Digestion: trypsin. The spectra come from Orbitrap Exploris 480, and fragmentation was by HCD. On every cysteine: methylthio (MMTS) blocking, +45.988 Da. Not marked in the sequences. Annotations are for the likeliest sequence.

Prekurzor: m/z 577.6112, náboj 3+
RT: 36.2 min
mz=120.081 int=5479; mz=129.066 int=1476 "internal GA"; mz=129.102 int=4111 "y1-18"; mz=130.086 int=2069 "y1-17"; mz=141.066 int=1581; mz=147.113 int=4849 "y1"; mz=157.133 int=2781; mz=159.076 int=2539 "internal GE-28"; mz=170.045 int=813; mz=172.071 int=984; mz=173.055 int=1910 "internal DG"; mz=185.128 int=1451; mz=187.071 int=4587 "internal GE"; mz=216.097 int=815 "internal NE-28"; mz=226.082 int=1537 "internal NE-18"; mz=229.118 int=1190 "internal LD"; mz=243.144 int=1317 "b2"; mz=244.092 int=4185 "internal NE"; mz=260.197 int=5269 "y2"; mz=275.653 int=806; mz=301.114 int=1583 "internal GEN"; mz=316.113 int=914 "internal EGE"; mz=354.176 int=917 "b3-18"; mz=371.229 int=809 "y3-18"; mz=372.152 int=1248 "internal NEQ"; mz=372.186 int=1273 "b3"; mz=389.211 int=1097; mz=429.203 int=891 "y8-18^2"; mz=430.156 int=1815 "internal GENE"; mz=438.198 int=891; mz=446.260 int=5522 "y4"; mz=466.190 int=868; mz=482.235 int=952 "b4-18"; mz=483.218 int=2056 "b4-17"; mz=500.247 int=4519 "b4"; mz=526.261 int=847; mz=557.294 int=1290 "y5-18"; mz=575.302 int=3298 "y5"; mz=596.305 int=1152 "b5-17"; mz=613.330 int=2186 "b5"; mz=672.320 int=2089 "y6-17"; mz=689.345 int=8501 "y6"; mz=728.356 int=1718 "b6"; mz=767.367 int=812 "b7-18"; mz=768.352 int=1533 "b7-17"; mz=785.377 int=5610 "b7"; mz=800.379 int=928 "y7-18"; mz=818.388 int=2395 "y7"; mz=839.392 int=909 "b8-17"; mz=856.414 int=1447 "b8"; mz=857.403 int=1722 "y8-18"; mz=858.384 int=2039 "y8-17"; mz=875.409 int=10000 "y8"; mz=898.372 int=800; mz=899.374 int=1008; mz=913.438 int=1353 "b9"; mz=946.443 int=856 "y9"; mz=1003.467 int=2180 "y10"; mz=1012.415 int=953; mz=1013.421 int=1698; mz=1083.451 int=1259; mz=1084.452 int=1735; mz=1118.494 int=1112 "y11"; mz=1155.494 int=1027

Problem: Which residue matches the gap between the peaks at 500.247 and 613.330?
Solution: The two peaks differ by 113.083; this matches leucine or isoleucine (L/I), residue mass 113.084.

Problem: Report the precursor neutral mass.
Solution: Neutral mass = 3 × (m/z − 1.00728) = 1729.812 Da.

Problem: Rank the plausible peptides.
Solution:
1) KNEQLDGAGENEGELK (99%)

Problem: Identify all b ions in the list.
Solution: b2, b3, b4, b5, b6, b7, b8 and b9.